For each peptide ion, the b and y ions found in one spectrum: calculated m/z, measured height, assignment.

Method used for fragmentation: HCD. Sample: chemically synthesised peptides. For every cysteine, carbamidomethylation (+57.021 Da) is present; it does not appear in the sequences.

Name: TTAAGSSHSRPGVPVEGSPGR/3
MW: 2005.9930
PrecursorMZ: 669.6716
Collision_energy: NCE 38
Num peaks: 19
175.1190 7 y1
203.1026 25 b2
274.1397 8 b3
329.1932 11 y3
399.7089 10 y8²⁺
473.2467 33 y5
602.2892 34 y6
604.3307 6 y12²⁺
647.8467 24 y13²⁺
701.3577 14 y7
716.3762 22 y14²⁺
759.8922 28 y15²⁺
798.4105 31 y8
803.4083 20 y16²⁺
831.9189 96 y17²⁺
867.4375 70 y18²⁺
902.9561 100 y19²⁺
953.4799 10 y20²⁺
1051.5531 30 y11

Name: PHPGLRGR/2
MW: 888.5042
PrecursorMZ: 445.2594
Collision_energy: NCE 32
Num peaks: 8
175.1190 11 y1
232.1404 1 y2
235.1190 86 b2
328.2036 40 y6²⁺
396.7330 25 y7²⁺
558.3470 3 y5
655.3998 100 y6
792.4587 3 y7

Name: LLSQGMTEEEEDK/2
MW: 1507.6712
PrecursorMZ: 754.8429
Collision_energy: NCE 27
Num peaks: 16
147.1128 5 y1
227.1754 51 b2
262.1397 10 y2
314.2074 9 b3
391.1823 6 y3
598.2428 7 y10²⁺
641.7588 21 y11²⁺
649.2675 7 y5
698.3008 13 y12²⁺
778.3101 9 y6
879.3578 35 y7
1010.3983 20 y8
1067.4198 91 y9
1195.4783 13 y10
1282.5104 100 y11
1395.5944 6 y12

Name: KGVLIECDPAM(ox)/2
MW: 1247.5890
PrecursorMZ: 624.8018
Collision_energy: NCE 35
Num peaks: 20
166.0532 100 y1
186.1237 2 b2
237.0903 20 y2
285.1921 8 b3
320.7050 2 b6²⁺
334.1431 58 y3
398.2762 18 b4
400.7204 1 b7²⁺
449.1701 6 y4
458.2339 2 b8²⁺
506.7602 2 b9²⁺
511.3603 21 b5
609.2007 1 y5
640.4028 7 b6
738.2433 1 y6
800.4335 3 b7
851.3274 1 y7
915.4604 26 b8
1012.5132 1 b9
1083.5503 10 b10

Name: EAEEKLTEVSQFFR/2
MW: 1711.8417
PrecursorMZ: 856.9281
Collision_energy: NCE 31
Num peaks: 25
175.1190 12 y1
201.0870 11 b2
322.1874 6 y2
330.1296 15 b3
459.1722 12 b4
469.2558 8 y3
587.2672 9 b5
597.3143 7 y4
627.8457 23 y10²⁺
684.3464 33 y5
692.3670 18 y11²⁺
700.3512 24 b6
756.8883 9 y12²⁺
783.4148 37 y6
792.4069 10 y13²⁺
801.3989 8 b7
912.4574 37 y7
930.4415 5 b8
1013.5051 100 y8
1029.5099 4 b9
1116.5419 2 b10
1126.5891 92 y9
1244.6005 2 b11
1254.6841 20 y10
1383.7267 9 y11